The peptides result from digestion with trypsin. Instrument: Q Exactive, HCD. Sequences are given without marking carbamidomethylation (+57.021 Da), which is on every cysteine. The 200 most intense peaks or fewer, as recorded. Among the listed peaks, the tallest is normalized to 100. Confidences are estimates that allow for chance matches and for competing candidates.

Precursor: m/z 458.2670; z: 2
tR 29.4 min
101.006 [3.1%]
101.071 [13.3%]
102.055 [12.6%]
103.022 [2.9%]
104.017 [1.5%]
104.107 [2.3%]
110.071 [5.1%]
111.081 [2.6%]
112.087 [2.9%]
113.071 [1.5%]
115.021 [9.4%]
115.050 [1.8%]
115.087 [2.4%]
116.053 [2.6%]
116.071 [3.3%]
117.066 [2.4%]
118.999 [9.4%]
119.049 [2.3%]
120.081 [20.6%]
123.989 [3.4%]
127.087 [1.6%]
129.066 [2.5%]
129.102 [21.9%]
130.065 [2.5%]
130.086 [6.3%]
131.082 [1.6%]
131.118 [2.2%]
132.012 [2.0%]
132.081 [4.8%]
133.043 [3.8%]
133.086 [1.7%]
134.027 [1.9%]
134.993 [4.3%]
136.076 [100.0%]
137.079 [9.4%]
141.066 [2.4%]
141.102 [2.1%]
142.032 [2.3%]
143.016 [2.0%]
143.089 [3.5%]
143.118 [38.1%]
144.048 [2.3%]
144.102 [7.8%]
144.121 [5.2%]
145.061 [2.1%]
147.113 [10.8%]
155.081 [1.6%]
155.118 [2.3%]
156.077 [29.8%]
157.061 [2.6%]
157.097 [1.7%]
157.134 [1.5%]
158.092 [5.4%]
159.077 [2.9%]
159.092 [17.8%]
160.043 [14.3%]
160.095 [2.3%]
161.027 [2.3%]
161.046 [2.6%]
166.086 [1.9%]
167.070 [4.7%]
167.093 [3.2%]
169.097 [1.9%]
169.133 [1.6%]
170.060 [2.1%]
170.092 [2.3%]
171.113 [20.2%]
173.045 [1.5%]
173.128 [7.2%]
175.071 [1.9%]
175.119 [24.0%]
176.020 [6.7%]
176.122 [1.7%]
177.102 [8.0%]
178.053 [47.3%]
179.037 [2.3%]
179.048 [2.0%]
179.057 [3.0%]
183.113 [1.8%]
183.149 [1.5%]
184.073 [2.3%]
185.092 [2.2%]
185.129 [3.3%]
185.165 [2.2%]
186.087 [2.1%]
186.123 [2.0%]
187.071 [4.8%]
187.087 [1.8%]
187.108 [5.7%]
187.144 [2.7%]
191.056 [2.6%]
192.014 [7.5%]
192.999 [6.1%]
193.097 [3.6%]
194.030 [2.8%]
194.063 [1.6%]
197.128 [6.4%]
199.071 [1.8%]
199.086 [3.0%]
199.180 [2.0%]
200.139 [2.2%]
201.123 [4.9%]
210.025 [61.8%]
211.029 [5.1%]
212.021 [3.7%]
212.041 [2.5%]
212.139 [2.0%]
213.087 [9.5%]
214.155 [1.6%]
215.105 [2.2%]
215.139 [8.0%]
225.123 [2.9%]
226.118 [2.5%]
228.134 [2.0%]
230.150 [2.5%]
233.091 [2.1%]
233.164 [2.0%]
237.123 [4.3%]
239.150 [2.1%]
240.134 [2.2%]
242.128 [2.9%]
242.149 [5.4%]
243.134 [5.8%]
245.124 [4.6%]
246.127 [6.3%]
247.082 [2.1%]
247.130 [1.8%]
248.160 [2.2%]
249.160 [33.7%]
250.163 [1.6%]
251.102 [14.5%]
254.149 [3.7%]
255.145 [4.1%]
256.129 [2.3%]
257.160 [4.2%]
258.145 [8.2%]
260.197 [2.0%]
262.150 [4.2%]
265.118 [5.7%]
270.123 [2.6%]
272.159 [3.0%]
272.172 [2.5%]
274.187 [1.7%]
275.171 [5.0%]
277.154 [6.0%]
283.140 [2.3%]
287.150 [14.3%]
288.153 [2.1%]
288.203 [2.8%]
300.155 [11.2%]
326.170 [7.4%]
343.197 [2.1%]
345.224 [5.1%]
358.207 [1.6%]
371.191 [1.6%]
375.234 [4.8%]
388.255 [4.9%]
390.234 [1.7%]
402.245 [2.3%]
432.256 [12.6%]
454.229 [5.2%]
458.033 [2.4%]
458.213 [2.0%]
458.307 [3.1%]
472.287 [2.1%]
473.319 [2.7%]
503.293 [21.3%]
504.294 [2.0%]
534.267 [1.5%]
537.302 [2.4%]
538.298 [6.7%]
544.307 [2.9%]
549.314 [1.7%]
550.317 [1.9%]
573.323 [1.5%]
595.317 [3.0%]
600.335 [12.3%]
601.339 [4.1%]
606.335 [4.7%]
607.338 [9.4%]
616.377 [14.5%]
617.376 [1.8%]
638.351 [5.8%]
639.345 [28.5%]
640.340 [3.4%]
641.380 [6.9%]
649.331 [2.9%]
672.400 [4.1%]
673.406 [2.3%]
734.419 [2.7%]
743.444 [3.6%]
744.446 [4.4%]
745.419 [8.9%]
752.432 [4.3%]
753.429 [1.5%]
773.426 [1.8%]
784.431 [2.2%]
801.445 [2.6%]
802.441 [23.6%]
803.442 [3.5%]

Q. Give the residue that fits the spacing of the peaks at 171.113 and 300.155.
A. Measured gap 129.042 versus residue mass 129.043: a match to glutamate (E).

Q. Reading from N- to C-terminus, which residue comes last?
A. R, arginine.

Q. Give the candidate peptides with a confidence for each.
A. LGELASGLR
Posterior probability: 0.99

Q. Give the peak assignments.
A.
* 102.055 = immonium E
* 112.087 = immonium R-17
* 143.118 = a2
* 144.121 = a2+i
* 158.092 = y1-17
* 171.113 = b2
* 175.119 = y1
* 176.122 = y1+i
* 272.159 = a3
* 288.203 = y2
* 300.155 = b3
* 345.224 = y3
* 432.256 = y4
* 503.293 = y5
* 504.294 = y5+i
* 616.377 = y6
* 617.376 = y6+i
* 745.419 = y7
* 784.431 = y8-18
* 802.441 = y8
* 803.442 = y8+i